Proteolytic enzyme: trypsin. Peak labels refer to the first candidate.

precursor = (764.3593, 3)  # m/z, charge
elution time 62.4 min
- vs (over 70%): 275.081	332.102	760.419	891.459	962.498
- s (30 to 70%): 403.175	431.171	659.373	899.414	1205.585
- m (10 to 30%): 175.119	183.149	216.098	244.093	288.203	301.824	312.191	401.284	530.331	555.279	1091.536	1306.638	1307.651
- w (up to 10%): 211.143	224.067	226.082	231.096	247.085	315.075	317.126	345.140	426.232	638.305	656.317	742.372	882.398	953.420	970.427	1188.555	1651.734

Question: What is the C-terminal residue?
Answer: R, arginine.

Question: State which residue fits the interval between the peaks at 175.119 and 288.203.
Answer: A gap of 113.084 fits leucine or isoleucine (L/I), residue mass 113.084.

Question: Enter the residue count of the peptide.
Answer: A total of 20 residues.

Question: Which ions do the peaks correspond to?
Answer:
* 175.119 = y1+ +R
* 288.203 = y2+ +I
* 401.284 = y3+ +I
* 530.331 = y4+ +E
* 659.373 = y5+ +E
* 760.419 = y6+ +T
* 891.459 = y7+ +M
* 962.498 = y8+ +A
* 1091.536 = y9+ +E
* 1205.585 = y10+ +N
* 1306.638 = y11+ +T
* 275.081 = b2+ +NC[Carbamidomethyl]
* 332.102 = b3+ +G
* 431.171 = b4+ +V
* 1188.555 = y10-NH3+
* 315.075 = b3-NH3+
* 247.085 = a2+
* 403.175 = a4+
* 183.149 = int. PL-CO
* 211.143 = int. PL
* 216.098 = int. TN
* 226.082 = int. NE-H2O
* 231.096 = int. ET
* 244.093 = int. NE
* 312.191 = int. PLT
* 317.126 = int. C[Carbamidomethyl]GV
* 345.140 = int. TNE
* 426.232 = int. PLTN
* 555.279 = int. PLTNE
* 1307.651 = y11+ isotope

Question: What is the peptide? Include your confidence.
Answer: NC[Carbamidomethyl]GVPLTNETNEAMTEEIIR [confident]

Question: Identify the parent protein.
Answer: CENP-V/GFA domain-containing protein (SMACR_01804, A0A8S9A3H4), residues 241 to 260.

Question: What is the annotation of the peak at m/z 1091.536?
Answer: That's y9+ at m/z 1091.536, in other words the last 9 residues (EAMTEEIIR), charge 1+.

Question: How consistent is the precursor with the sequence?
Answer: Calculated m/z 764.3596 implies an error of -0.4 ppm.

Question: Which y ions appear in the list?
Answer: y1, y2, y3, y4, y5, y6, y7, y8, y9, y10 and y11.